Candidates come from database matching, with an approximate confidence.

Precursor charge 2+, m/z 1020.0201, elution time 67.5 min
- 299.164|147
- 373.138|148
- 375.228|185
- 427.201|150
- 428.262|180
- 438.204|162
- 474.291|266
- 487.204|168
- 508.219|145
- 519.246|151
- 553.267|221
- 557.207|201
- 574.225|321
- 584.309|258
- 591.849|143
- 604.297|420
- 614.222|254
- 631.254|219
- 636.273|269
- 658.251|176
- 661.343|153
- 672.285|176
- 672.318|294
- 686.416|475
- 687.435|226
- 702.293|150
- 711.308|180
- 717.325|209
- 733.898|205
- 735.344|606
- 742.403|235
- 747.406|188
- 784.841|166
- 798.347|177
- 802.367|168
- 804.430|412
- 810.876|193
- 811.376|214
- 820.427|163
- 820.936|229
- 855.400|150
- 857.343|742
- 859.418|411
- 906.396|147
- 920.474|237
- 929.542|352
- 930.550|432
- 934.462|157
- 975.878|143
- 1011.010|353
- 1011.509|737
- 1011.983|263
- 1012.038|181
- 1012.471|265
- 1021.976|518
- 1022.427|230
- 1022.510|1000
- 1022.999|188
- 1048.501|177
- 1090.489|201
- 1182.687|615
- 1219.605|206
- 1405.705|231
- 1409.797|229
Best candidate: QAAEC(pam)GPEPGVSGVGELIVR (confidence 90%)
Mods: propionamide on C5
Molecular formula: C86H143N25O30S
Monoisotopic mass: 2038.0153 Da
Precursor mass error: +5.1 ppm
Backbone bonds with an ion: 7 of 19
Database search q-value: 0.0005
Species: Homo sapiens
Precursor neutral mass: 2038.026 Da
Order not shown by the fragments: Q1-A2, A3-E4, P7-E8, P9-V11, S12-V14, G15-R20
Annotation:
ion	m/z
y(6)+	686.42
y(9)+	929.54
y(12)+	1182.69
y(12)++	591.85
y(16)++	820.43
y(18)++	920.47
b(5)+	574.23
b(6)+	631.25
b(8)+	857.34
b(5)-NH3+	557.21
b(6)-NH3+	614.22
precursor-H2O++	1011.01
precursor-NH3++	1011.51
Further peaks fit a co-eluting peptide: MFVEEVSTGQEC(pam)GVVLDK, 2+, precursor 1020.99. Ions: y(4)+ 474.29, b(5)+ 636.27, b(6)+ 735.34, y(7)+ 804.43, y(11)+ 1219.61, y(13)+ 1405.71

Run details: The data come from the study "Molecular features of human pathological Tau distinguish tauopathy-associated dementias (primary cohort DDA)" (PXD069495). Source organism: Homo sapiens. Sample details: material: cerebral cortex; clinical group: Alzheimer disease; extract: sarkosyl-insoluble fraction. Digested with trypsin. Instrument = timsTOF Pro.